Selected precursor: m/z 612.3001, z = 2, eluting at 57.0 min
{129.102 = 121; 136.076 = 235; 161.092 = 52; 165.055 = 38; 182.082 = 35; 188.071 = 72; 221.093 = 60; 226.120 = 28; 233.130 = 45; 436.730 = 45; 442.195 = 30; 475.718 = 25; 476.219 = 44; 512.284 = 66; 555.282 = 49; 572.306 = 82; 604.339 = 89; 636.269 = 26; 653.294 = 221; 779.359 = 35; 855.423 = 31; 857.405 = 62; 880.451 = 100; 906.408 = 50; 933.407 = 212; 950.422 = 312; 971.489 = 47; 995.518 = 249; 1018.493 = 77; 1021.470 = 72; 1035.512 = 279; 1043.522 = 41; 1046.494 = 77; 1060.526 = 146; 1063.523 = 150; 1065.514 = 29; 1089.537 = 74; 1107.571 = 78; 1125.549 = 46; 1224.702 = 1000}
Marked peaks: [(161.092, "y2"), (1060.526, "y10"), (779.359, "b6"), (950.422, "b8"), (475.718, "b8^2+"), (1063.523, "b9"), (933.407, "b8-NH3"), (1046.494, "b9-NH3"), (233.130, "a2"), (1035.512, "a9"), (136.076, "imm(Y)")]
Candidate: YPQKMMGNIAA
Est. probability: 90%
Elemental formula: C53H86N14O15S2; Theoretical neutral mass: 1222.5839 Da; Share of listed intensity explained: 35%; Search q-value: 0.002; Protein match: UDP-N-acetylglucosamine transferase subunit ALG13 (ALG13, Q9NP73); Location: 840-850; Precursor neutral mass: 1222.586 Da

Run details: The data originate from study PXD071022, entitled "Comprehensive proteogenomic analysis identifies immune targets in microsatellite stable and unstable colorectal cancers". Organism: Homo sapiens. Conditions of this sample: material: primary tumor tissue (colon); clinical group: colorectal adenocarcinoma; extract: HLA class I peptides (W6/32 immunoprecipitation). Which protease was used? None; the peptides were measured undigested. Instrument: Orbitrap Ascend.